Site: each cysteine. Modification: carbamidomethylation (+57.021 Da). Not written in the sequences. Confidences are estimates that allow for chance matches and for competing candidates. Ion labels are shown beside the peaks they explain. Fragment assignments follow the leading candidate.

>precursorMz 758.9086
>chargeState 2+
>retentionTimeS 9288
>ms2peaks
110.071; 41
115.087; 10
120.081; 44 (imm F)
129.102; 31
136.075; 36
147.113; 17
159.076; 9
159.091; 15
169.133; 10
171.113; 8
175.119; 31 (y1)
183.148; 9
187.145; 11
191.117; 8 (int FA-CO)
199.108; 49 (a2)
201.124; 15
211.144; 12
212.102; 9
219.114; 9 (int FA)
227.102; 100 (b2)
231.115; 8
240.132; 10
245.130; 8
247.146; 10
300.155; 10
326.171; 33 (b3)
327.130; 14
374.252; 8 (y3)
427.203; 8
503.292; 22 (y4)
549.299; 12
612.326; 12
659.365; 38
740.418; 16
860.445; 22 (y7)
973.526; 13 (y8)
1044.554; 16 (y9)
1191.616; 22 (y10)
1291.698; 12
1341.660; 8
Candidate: PEVFALIEDEKAR - 0.99
Explained intensity: 49%; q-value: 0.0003; Source protein: Serine hydroxymethyltransferase (CHLRE_06g293950v5, A0A2K3DQH9); Protein positions: 33-45; Taxon: Chlamydomonas reinhardtii; Stretches of unproven order: P1-E2, I7-D9, K11-A12

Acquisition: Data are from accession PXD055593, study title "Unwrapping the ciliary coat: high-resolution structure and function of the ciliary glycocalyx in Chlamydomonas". Species sampled: Chlamydomonas reinhardtii. Experimental condition: strain: M32; genotype: wild type; material: isolated cilia. The peptides come from proteins digested with trypsin. Fragmentation by HCD; spectra measured on Q Exactive HF.